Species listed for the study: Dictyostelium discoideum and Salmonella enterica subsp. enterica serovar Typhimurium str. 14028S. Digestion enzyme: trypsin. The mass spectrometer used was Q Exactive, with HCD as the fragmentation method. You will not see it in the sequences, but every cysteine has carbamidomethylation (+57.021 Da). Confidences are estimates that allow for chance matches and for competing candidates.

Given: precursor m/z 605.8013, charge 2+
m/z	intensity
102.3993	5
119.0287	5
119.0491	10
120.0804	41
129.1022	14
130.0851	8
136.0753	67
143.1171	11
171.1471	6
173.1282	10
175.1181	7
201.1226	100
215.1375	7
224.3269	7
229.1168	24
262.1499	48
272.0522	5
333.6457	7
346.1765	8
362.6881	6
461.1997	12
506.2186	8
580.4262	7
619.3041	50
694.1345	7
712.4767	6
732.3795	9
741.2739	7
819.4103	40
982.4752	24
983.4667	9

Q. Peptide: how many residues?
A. Residues: 10.

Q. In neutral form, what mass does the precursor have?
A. From (m/z − 1.00728) × 2 we get 1209.588 Da.

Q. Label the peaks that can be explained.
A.
175.1181 y1 +R
262.1499 y2 +S
506.2186 y4 +ED
619.3041 y5 +I
732.3795 y6 +I
819.4103 y7 +S
982.4752 y8 +Y
229.1168 b2 +DI
461.1997 b4-H2O
201.1226 a2
136.0753 Y immonium

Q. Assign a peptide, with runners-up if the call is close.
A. DIYSIIEDSR, 99%

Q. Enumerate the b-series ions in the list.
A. b2.

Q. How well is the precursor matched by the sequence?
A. The computed m/z is 605.8011; the error is therefore +0.3 ppm.

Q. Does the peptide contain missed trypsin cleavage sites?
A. The peptide contains none.

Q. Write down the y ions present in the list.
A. y1, y2, y4, y5, y6, y7 and y8.